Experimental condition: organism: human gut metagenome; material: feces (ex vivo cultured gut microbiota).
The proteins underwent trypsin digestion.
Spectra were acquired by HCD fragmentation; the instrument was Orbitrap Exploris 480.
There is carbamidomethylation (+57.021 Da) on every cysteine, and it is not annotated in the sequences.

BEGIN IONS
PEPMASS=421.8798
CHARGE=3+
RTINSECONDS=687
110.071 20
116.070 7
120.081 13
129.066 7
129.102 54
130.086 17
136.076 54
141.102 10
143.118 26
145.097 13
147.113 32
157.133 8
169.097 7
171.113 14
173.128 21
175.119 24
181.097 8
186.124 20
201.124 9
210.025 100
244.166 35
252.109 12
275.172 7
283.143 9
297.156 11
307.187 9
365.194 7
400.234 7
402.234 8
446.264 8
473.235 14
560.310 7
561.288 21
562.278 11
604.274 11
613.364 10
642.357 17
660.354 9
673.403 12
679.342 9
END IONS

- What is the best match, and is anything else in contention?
  1. KTDAGMVDTTPK (99%)

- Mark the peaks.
  y1-H2O: 129.102
y1-NH3: 130.086
y1: 147.113
y2: 244.166
y4: 446.264
b5: 473.235
y5: 561.288
b6: 604.274
y6: 660.354

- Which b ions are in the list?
  b5 and b6.

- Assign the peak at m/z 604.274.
  The ion at m/z 604.274 is b6, corresponding to the first 6 residues (KTDAGM), charge 1+.

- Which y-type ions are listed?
  y1, y2, y4, y5 and y6.

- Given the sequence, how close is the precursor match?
  Theory gives m/z 421.8798; the error is then -0.1 ppm.